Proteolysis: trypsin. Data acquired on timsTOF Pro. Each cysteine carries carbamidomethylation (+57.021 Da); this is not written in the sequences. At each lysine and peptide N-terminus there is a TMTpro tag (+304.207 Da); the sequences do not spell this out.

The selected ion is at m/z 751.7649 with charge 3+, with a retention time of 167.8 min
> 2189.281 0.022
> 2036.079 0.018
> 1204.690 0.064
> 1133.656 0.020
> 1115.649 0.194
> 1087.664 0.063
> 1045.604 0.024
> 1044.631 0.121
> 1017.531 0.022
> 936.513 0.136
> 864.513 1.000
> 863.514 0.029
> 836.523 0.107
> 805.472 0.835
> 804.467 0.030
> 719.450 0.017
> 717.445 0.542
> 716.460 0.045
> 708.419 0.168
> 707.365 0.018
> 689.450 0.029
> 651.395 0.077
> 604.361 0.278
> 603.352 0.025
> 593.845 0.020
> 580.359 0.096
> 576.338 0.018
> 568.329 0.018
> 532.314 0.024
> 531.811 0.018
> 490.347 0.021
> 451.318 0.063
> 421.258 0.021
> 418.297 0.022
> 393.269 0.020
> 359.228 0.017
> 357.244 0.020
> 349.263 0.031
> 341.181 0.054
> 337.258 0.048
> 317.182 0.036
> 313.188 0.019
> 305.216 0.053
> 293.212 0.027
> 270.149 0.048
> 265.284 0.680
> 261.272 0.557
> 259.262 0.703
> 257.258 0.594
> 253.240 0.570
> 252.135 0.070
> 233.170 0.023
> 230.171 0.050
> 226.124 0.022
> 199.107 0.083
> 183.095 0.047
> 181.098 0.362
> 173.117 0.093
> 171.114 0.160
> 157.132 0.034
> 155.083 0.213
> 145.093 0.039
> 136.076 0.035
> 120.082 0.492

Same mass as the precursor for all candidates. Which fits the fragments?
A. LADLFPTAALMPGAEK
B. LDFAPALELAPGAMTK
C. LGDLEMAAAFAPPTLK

Candidate A, LADLFPTAALMPGAEK. Matched b and y ions: 12 for A, 2 for B and 2 for C.

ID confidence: 99%
Ions assigned:
immonium F 120.082
PG internal 155.083
PT-CO internal 171.114
PT-H2O internal 181.098
PT internal 199.107
whole tag 305.216
PTAA internal 341.181
b1 418.297
y1 451.318
y2 580.359
b3 604.361
y3 651.395
a4 689.450
y4 708.419
b4 717.445
y5 805.472
a5 836.523
b5 864.513
y6 936.513
b8-H2O 1115.649
b8 1133.656
b9 1204.690